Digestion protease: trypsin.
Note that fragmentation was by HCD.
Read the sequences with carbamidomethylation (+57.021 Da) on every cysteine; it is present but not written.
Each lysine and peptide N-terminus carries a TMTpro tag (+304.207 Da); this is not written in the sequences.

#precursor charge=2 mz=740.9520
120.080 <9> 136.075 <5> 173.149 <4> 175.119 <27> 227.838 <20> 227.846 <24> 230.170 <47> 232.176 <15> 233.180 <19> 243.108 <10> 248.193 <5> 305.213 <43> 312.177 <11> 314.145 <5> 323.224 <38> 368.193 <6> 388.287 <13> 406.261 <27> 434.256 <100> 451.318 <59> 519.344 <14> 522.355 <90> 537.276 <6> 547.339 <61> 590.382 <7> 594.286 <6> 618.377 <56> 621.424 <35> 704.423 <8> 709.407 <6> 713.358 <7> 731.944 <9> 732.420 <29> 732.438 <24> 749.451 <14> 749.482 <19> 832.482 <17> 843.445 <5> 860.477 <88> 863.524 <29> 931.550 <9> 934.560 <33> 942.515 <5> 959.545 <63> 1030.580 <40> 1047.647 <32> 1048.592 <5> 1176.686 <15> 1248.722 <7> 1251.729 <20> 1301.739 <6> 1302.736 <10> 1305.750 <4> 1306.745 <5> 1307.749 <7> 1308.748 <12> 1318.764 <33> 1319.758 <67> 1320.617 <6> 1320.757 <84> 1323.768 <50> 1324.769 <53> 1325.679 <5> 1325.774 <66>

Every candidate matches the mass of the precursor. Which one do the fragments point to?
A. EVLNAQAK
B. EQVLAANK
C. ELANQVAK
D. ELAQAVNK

Answer: C, ELANQVAK. b and y ions with a match: 6 for A, 4 for B, 14 for C and 8 for D.

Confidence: confident, 99%
What each peak is: int(NQ) = 243.108; whole tag = 305.213; int(ANQ) = 314.145; a1+ = 406.261; b1+ = 434.256; y1+ = 451.318; a2+ = 519.344; y2+ = 522.355; b2+ = 547.339; a3+ = 590.382; b3+ = 618.377; y3+ = 621.424; a4+ = 704.423; parent-H2O++ = 731.944; b4+ = 732.420; parent-NH3++ = 732.438; y4+ = 749.482; a5+ = 832.482; b5-NH3+ = 843.445; b5+ = 860.477; y5+ = 863.524; a6+ = 931.550; y6+ = 934.560; b6-NH3+ = 942.515; b6+ = 959.545; b7+ = 1030.580; y7+ = 1047.647